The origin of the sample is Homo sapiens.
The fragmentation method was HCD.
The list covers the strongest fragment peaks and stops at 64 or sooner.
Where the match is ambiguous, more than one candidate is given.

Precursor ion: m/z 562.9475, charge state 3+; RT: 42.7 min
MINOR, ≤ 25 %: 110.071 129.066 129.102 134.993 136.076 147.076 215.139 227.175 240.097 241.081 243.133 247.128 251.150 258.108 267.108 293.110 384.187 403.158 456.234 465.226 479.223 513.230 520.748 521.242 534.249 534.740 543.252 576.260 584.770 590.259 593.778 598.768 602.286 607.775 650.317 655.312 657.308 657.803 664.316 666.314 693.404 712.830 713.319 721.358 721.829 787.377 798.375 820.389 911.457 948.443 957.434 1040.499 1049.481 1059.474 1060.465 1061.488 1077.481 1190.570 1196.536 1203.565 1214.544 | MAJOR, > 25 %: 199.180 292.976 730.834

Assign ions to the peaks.
immonium H (110.071), immonium Y (136.076), a2 (199.180), IE-CO internal (215.139), b2 (227.175), EQ-H2O internal (240.097), IE internal (243.133), y2 (247.128), HI internal (251.150), EQ internal (258.108), EH internal (267.108), YE internal (293.110), y3 (384.187), y7(2+) (456.234), y4 (513.230), y8(2+) (520.748), y9(2+) (602.286), y10-H2O(2+) (657.308), y10-NH3(2+) (657.803), y10(2+) (666.314), y11-H2O(2+) (721.829), y11(2+) (730.834), y12(2+) (787.377), y6 (798.375), y7 (911.457), y8 (1040.499), y9 (1203.565)

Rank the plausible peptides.
LIEQYELREEHID (99%)

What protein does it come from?
Alpha-taxilin (TXLNA, P40222), residues 312 to 324.